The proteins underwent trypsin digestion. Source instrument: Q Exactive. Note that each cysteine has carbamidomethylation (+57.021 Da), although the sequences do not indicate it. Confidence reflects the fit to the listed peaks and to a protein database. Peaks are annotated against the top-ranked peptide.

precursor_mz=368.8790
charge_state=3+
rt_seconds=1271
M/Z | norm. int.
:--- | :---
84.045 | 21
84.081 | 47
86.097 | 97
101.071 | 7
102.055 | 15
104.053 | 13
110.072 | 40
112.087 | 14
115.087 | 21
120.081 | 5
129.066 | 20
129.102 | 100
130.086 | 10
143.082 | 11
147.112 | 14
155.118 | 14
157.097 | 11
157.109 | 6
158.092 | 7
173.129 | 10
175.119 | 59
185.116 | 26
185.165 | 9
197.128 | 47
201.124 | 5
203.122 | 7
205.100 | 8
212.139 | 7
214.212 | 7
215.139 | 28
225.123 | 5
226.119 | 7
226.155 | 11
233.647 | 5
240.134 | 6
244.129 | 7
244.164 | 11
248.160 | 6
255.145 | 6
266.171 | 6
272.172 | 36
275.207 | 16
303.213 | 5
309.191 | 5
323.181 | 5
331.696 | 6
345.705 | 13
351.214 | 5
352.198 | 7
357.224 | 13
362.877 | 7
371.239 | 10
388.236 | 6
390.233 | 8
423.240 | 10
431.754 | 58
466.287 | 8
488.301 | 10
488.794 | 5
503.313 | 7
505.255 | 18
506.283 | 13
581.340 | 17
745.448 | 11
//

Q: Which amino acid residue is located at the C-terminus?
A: Arginine [R].

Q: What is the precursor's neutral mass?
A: 1103.615 Da, found by subtracting 1.00728 from the m/z and multiplying the difference by 3.

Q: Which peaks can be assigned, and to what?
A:
m/z 84.045: immonium E-H2O
m/z 86.097: immonium L/I
m/z 102.055: a1+
m/z 110.072: immonium H
m/z 112.087: immonium R-NH3
m/z 157.109: y1-H2O+
m/z 158.092: y1-NH3+
m/z 173.129: int IS-CO
m/z 175.119: y1+
m/z 185.116: y3++
m/z 201.124: int IS
m/z 215.139: a2+
m/z 225.123: b2-H2O+
m/z 255.145: y2-NH3+
m/z 272.172: y2+
m/z 323.181: y5-NH3++
m/z 331.696: y5++
m/z 351.214: y3-H2O+
m/z 352.198: y3-NH3+
m/z 357.224: int SLR
m/z 362.877: precursor-H2O+++
m/z 388.236: y6++
m/z 423.240: y7-NH3++
m/z 431.754: y7++
m/z 488.301: y8++
m/z 506.283: y4+
m/z 581.340: b5-H2O+

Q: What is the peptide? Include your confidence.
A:
#1 EISLRHPPR (0.99)

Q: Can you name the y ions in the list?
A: y1, y2, y3, y4, y5, y6, y7 and y8.

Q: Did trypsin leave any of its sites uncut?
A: 1 missed: after R5.

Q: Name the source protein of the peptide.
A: DUF4773 domain-containing protein (DPMN_181113, A0A9D4DBQ6), residues 157 to 165.

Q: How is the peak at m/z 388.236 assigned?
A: m/z 388.236 represents y6++, namely the last 6 residues (LRHPPR), charge 2+.